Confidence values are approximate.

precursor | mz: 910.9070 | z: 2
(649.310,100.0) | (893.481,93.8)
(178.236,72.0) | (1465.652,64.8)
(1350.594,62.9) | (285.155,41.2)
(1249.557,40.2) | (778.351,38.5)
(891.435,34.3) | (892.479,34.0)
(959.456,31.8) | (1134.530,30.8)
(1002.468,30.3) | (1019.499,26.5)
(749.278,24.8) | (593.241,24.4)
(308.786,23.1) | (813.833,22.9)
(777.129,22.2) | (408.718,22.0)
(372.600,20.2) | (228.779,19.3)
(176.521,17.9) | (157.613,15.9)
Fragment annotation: 649.310 [y5+] | 778.351 [y6+] | 891.435 [y7+] | 1019.499 [y8+] | 1134.530 [y9+] | 1249.557 [y10+] | 1350.594 [y11+] | 285.155 [b3+] | 1002.468 [y8-NH3+]
What it could be:
  LGNADTDDQLESC(+57.02)LNR | 0.99
Modified residues: carbamidomethylation on C13; Explained intensity: 44%; From protein: Proteasome-associated protein ECM29 homolog (LOC113495072, A0A7E5VME0); Position in protein: 27-42; Organism: Trichoplusia ni; Residues whose order the peaks leave open: L1-N3, A4-D5, S12-R16

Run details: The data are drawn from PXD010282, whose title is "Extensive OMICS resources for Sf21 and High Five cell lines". Species listed for the study: Spodoptera frugiperda and Trichoplusia ni. The digestion used trypsin. The software merged each recognised isotope cluster into one peak at charge 1.